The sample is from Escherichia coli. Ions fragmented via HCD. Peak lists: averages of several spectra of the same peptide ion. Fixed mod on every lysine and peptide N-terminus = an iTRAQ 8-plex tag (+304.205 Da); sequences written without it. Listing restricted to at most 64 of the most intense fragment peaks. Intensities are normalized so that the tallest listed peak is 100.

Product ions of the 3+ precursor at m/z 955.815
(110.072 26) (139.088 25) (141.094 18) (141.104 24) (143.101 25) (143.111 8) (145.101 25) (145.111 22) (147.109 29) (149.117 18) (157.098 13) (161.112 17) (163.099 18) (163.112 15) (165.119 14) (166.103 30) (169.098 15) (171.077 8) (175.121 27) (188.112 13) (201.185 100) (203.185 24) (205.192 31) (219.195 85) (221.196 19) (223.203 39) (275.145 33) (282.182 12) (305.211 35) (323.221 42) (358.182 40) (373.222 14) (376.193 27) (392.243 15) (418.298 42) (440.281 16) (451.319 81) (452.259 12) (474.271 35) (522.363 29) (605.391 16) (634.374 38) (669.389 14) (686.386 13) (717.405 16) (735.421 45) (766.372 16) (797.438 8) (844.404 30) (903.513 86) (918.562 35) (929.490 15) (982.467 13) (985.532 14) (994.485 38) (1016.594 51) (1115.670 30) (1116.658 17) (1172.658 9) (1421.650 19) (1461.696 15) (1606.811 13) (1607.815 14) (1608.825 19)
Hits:
1. LTDTPAIVSTDADEM(ox)STQM(ox)AK [high, 99%]
Theoretical neutral mass: 2864.4245 Da | Intensity explained: 31% | Source protein: Chaperone protein HtpG (htpG, P0A6Z3)
Peak identities:
int PAI: 282.182
cleaved tag: 305.211
b1: 418.298
y1: 451.319
y2: 522.363
y3-CH4SO: 605.391
b3: 634.374
y3: 669.389
b4-H2O: 717.405
b4: 735.421
b6: 903.513
y6: 985.532
b7: 1016.594
b8: 1115.670
b8 13C: 1116.658